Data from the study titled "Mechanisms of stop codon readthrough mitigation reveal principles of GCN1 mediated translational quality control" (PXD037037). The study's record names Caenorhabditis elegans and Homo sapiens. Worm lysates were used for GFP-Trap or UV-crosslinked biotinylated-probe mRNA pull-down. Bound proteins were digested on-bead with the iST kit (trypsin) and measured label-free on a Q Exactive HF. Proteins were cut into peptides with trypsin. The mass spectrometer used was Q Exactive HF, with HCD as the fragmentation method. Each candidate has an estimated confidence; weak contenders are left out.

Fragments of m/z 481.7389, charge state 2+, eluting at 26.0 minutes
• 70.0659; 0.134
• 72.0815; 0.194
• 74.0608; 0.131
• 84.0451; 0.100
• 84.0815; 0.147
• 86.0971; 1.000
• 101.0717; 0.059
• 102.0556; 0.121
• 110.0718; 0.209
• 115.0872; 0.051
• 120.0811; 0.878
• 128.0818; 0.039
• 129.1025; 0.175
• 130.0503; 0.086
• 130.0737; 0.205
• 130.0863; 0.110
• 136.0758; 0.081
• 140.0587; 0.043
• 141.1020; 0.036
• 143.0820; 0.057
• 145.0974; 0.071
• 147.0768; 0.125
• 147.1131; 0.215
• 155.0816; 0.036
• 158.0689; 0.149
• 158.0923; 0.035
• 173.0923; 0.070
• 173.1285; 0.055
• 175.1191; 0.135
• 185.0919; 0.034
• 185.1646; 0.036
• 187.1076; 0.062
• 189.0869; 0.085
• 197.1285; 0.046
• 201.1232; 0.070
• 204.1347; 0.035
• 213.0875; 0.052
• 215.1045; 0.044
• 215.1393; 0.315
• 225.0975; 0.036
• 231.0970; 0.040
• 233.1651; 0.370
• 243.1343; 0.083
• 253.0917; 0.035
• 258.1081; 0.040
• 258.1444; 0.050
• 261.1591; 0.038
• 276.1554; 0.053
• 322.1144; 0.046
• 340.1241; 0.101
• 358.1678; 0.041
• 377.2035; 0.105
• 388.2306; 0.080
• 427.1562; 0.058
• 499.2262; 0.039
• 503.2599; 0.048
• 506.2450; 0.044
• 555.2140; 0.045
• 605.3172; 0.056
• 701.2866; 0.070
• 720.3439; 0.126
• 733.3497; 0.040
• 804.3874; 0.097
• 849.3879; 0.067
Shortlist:
- LEDVETEK, 99%
Theoretical neutral mass: 961.4604 Da
Share of listed intensity explained: 42%
Bond coverage: 7 of 7
Organism: Caenorhabditis elegans
Precursor neutral mass: 961.463 Da
Peak annotations:
- 72.0815: immonium V
- 74.0608: immonium T
- 84.0451: immonium E-H2O
- 84.0815: immonium K-NH3
- 86.0971: immonium L/I
- 102.0556: immonium E
- 129.1025: y1-H2O
- 130.0863: y1-NH3
- 147.1131: y1
- 215.1393: a2
- 243.1343: b2
- 258.1444: y2-H2O
- 276.1554: y2
- 377.2035: y3
- 506.2450: y4
- 605.3172: y5
- 720.3439: y6
- 849.3879: y7